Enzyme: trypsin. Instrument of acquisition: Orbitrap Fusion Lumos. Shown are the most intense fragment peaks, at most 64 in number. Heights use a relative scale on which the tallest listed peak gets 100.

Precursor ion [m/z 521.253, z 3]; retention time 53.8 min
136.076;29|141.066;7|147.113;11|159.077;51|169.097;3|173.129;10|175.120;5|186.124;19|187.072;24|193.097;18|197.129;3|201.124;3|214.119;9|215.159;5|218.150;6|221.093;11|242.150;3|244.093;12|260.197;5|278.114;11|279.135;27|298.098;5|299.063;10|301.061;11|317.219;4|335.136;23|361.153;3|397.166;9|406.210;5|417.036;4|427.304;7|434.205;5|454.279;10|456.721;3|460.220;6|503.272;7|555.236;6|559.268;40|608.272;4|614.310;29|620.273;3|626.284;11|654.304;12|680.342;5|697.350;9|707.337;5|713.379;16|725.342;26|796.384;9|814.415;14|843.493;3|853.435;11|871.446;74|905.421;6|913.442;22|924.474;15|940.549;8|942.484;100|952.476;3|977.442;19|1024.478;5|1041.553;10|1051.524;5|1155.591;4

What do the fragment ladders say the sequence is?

Precursor (3+) at m/z 521.253: neutral mass 1560.737 Da.

Stepping through the y ions from the C-terminus, beginning from water plus a proton (19.018):
y1 147.113: +128.095 = K
y2 218.150: +71.037 = A
y3 317.219: +99.069 = V
y4 454.279: +137.060 = H
y5 614.310: +160.031 = C(+57.02)
y6 713.379: +99.069 = V
y8 871.446: +158.067 = possibly A + S, or G + T (order not shown)
y9 942.484: +71.038 = A
y10 1041.553: +99.069 = V
y11 1155.591: +114.038 = N
Taking the last y ion from MH+ leaves 406.15 = an open gap

Take a proton (1.007) as the start and read the b series from the N-terminus:
b ion 187.072: +186.065 = possibly W, or A + D, or E + G (order not shown)
b ion 244.093: +57.021 = G
b ion 620.273: +376.180 = an open gap

From b 244.093, y 1155.591 and the neutral mass: 163.07 = Y

That gives [186.065 Da]GYNVA[158.067 Da]VC(+57.02)HVAK; these steps do not settle the rest.

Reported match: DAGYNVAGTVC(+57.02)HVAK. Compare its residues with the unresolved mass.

DA accounts for the 186.065 gap (calc. 186.064).
GT accounts for the 158.067 gap (calc. 158.069).
Its calculated mass is 1560.735 Da, and the precursor gives 1560.737.

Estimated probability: 99%
Assignments:
ion	m/z
imm Y	136.076
y(1)	147.113
a(2)	159.077
internal-NV-CO	186.124
b(2)	187.072
internal-GY-CO	193.097
y(2)-NH3	201.124
internal-NV	214.119
y(2)	218.150
internal-GY	221.093
b(3)	244.093
internal-YN	278.114
internal-C(+57.02)H	298.098
y(3)	317.219
internal-GYN	335.136
internal-TVC(+57.02)	361.153
internal-VC(+57.02)H	397.166
internal-GYNV	434.205
y(4)	454.279
y(5)	614.310
b(6)	620.273
y(6)	713.379
y(8)-H2O	853.435
y(8)	871.446
y(9)-H2O	924.474
y(9)	942.484
y(10)	1041.553
y(11)	1155.591